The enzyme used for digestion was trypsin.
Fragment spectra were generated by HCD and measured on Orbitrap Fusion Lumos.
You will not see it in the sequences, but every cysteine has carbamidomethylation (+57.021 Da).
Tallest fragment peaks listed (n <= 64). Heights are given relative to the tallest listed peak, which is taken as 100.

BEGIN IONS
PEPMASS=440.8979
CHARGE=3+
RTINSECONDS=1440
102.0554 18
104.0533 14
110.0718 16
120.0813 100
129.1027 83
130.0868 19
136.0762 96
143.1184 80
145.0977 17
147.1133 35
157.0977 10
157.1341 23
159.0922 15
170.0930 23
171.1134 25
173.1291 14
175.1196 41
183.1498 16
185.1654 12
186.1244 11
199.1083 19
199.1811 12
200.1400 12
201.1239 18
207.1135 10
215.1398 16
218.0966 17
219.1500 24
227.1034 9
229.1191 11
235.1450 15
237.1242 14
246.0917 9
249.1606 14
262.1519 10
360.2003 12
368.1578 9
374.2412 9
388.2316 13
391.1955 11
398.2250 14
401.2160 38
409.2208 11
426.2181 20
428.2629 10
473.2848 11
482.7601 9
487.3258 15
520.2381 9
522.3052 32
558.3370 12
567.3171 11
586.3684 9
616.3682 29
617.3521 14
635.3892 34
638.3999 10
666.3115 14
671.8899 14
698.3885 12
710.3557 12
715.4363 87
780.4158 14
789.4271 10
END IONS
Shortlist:
* ENLLGKEGEGFK, probable
Monoisotopic mass: 1319.6721 Da
Error: -0.2 ppm
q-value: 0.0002
Fragment assignments: 147.11 [y1 +K]; 666.31 [y6]; 426.22 [y8++ +GK]; 482.76 [y9++ +L]; 129.10 [y1-H2O]; 130.09 [y1-NH3]; 520.24 [y5-NH3]; 102.06 [a1]; 120.08 [immonium F]